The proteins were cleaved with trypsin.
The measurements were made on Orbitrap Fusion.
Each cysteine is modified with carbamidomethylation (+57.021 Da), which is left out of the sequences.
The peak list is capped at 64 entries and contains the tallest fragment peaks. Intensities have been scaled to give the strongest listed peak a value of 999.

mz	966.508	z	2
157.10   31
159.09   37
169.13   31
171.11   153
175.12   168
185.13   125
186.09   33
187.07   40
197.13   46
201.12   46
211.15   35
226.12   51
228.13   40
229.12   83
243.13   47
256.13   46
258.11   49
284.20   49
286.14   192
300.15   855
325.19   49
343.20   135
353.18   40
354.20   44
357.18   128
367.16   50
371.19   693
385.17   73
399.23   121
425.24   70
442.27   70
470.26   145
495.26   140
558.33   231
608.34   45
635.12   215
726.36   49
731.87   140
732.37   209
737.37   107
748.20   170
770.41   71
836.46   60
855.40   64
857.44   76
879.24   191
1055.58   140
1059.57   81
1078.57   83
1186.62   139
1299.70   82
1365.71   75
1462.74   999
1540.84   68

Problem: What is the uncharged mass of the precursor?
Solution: In daltons, 1931.001, from (m/z − 1.00728) × 2.

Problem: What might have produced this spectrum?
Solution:
1) ADLAVPGTELEVEIYGQK (strong)

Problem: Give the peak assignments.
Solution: 169.13 is int. VP-CO, 171.11 is int. AV, 185.13 is int. LA, 186.09 is int. GQ, 187.07 is b2, 197.13 is int. VP, 201.12 is int. DL-CO, 229.12 is int. DL, 243.13 is int. EL, 256.13 is int. PGT, 284.20 is int. LAV, 300.15 is b3, 325.19 is int. AVPG, 343.20 is a4, 353.18 is b4-H2O, 371.19 is b4, 385.17 is int. PGTE, 399.23 is int. DLAV, 442.27 is a5, 470.26 is b5, 495.26 is y4, 608.34 is y5, 731.87 is y13++, 732.37 is y13++ isotope, 737.37 is y6, 1078.57 is y9, 1462.74 is y13

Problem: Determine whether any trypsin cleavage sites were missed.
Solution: Zero missed sites.

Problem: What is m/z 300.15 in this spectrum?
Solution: At m/z 300.15 the ion is b3, which denotes the first 3 residues (ADL), charge 1+.

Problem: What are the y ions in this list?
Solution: y4, y5, y6, y9 and y13.